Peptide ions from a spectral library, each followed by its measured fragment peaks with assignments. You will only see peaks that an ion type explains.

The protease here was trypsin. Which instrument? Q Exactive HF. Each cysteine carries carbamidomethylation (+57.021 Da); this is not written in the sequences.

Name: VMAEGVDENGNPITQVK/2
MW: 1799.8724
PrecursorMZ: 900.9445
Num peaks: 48
129.102 383 y_1-H2O
130.086 180 y_1-NH3
147.112 257 y_1
173.092 146 internal AE-CO
183.149 108 internal PI-CO
187.071 134 internal EG
201.087 299 internal AE
203.121 862 a_2
211.143 100 internal PI
228.133 37 internal QV
230.113 195 internal TQ
231.116 786 b_2
245.075 78 internal DE
246.181 214 y_2
258.108 347 internal AEG
268.128 49 internal EGV-H2O
272.122 81 internal GVD
286.138 44 internal EGV
294.181 87 internal PIT-H2O
302.151 306 b_3
312.191 84 internal PIT
329.181 236 internal TQV
332.126 100 internal MAE
356.227 99 y_3-H2O
357.174 131 internal AEGV
357.214 131 y_3-NH3
374.239 141 y_3
389.150 96 internal MAEG
401.167 84 internal EGVD
431.196 77 b_4
440.250 191 internal PITQ
460.222 134 a_5
475.287 713 y_4
488.217 123 b_5
587.285 42 b_6
685.422 999 y_6
799.461 85 y_7
856.495 265 y_8
953.497 33 y_9-NH3
970.534 223 y_9
1081.562 39 y_10-H2O
1099.578 170 y_10
1197.563 91 y_11-NH3
1214.597 433 y_11
1313.658 86 y_12
1353.663 36 y_13-NH3
1370.688 220 y_13
1570.760 46 y_15
How sure: high